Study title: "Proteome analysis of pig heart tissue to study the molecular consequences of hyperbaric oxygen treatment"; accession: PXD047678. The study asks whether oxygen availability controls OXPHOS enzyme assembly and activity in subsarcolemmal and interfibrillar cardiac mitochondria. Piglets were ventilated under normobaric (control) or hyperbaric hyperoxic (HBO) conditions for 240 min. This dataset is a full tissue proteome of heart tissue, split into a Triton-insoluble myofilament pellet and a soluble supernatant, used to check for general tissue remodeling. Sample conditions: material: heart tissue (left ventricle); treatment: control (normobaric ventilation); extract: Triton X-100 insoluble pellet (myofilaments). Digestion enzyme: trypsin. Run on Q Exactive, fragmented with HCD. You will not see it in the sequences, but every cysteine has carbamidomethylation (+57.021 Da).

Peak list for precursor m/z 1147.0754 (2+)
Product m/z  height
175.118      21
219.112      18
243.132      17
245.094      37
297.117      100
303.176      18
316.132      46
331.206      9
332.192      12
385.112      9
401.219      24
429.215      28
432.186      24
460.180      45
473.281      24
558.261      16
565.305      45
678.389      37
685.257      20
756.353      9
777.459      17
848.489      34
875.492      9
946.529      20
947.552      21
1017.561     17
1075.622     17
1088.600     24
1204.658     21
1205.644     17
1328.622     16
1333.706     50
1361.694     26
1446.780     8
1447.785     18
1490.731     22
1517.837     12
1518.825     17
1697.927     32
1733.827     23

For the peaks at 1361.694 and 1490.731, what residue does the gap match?
A gap of 129.037 fits glutamate (E), residue mass 129.043.

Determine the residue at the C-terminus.
Arginine (R).

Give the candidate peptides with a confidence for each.
AFLEVNEEGSEAAASTTIGIAGR
Estimated probability: 90%

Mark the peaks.
ion	m/z
y1	175.118
b2	219.112
y3	303.176
b3	332.192
y5	473.281
y9	875.492
y10	946.529
y11	1017.561
y12	1088.600
y15	1361.694
y16	1490.731
y18	1733.827
Likely interfering peptide: QGQYAPMAIEEQVAVIYAGVR (2+), giving y3 331.206, y5 565.305, y6 678.389, y7 777.459, y8 848.489, y10 1075.622, y11 1204.658, y12 1333.706, y13 1446.780